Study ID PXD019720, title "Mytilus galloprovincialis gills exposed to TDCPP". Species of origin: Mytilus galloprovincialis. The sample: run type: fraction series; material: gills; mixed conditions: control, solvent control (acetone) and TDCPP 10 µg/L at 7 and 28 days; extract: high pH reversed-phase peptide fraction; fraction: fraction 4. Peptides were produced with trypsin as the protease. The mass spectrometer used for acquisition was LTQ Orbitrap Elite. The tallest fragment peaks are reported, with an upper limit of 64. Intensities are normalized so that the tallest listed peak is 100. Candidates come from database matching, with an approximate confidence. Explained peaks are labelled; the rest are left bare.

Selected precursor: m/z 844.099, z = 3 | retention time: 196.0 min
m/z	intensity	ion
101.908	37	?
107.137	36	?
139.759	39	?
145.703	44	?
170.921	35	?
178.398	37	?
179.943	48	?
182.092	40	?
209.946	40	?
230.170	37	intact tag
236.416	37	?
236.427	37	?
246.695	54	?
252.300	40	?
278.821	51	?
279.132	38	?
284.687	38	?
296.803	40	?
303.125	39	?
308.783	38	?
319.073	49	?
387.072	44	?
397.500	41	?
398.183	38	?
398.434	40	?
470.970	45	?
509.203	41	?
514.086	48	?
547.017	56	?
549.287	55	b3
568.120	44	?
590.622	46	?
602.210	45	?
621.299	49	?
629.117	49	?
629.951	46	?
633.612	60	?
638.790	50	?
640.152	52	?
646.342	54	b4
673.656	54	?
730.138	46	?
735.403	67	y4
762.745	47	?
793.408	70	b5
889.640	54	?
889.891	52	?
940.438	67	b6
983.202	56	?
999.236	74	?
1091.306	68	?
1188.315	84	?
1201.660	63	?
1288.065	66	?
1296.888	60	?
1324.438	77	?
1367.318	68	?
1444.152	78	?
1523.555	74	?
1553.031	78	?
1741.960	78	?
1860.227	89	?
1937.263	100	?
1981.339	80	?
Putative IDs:
1. (tmt)-GFDPFM(ox)NLVVDESVEETK(tmt): 0.90
Modified residues: a TMT 6/10/11-plex tag on the N-terminus, oxidation on M6 and a TMT 6/10/11-plex tag on K18 | Monoisotopic mass: 2529.2715 Da | Intensity explained: 10% | Bonds covered: 5 of 17 | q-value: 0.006 | Source protein: Sm protein G (MGAL_10B008898, A0A8B6GT15) | Protein positions: 21-38 | Protein's organism: Mytilus galloprovincialis | Residues whose order the peaks leave open: G1-D3, N7-V14, E15-K18